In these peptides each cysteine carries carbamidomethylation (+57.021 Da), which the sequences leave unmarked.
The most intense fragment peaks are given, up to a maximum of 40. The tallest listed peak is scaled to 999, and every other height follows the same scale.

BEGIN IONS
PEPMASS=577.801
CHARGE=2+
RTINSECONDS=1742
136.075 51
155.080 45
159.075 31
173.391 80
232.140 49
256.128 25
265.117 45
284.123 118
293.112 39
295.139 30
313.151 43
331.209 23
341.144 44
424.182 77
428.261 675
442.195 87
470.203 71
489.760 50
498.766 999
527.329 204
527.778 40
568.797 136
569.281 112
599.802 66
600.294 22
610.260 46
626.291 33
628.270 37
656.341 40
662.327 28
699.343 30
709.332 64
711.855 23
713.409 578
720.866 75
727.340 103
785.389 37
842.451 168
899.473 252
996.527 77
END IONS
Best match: TGPGEWVPVGR, probability 99%
Mods: none
Chemical formula: C52H79N15O15
Calculated mass: 1153.5880 Da
Explained intensity: 85%
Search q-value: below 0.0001
From protein: Putative oxidoreductase YdbC (ydbC1, A0A0D8FVS5)
Location: 94-104
Taxon: Ferrimicrobium acidiphilum
Observed mass: 1153.587 Da
Order not fixed by the main ion series: T1-G2, G10-R11
Fragment ions: 498.77 y9++, 428.26 y4, 713.41 y6, 899.47 y8, 527.33 y5, 842.45 y7, 568.80 p-H2O++, 284.12 PGE internal, 727.34 b7, 442.20 b5, 424.18 b5-H2O, 996.53 y9, 470.20 PGEW internal, 709.33 b7-H2O, 489.76 y9-H2O++, 232.14 y2, 610.26 b6-H2O, 155.08 GP internal, 341.14 GPGE internal, 313.15 b4, 628.27 b6, 159.08 b2, 699.34 a7, 295.14 b4-H2O, 256.13 b3, 331.21 y3

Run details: Origin (species): Ferrimicrobium acidiphilum DSM 19497. Sample details: run type: fraction series; strain: DSM 19497; material: cells; fraction: basic reverse phase fraction 09. Protease for the digest: trypsin. Note that the data were acquired on Orbitrap Fusion with HCD fragmentation.